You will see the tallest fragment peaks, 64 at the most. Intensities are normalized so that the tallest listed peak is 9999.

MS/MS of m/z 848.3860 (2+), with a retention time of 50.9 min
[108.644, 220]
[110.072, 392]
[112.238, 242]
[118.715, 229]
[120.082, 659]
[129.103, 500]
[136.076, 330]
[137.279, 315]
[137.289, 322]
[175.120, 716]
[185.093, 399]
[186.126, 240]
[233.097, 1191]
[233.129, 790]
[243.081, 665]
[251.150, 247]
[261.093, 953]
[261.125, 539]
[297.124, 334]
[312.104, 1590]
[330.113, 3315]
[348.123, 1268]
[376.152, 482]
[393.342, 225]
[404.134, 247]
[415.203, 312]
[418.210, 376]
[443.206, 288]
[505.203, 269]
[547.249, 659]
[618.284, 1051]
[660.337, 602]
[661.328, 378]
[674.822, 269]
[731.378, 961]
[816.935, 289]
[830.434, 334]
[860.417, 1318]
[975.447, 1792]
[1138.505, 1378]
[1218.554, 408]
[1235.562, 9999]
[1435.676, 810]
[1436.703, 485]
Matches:
1. EMSLPYDEALENER (confidence 0.99)
PTMs: none
Elemental formula: C71H110N18O28S
Matched intensity: 79%
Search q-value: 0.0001
Protein's organism: Saccharomyces cerevisiae
Residues the ladder does not order: E1-M2, N12-E13
Matched peaks:
175.120	y1 +R
418.210	y3 +NE
547.249	y4 +E
660.337	y5 +L
731.378	y6 +A
860.417	y7 +E
975.447	y8 +D
1138.505	y9 +Y
1235.562	y10 +P
618.284	y10++
674.822	y11++ +L
1435.676	y12 +S
261.093	b2 +EM
348.123	b3 +S
1218.554	y10-NH3
243.081	b2-H2O
330.113	b3-H2O
443.206	b4-H2O
233.097	a2
233.129	int(PY-CO)
261.125	int(PY)
376.152	int(PYD)
136.076	imm Y

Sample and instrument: Biological source: Saccharomyces cerevisiae. Conditions of this sample: material: mitochondria; genotype: fmp40 deletion; method: Orbitrap Exploris 480, DDA positive mode. Enzyme used for proteolysis: trypsin. Fragmentation mode: HCD.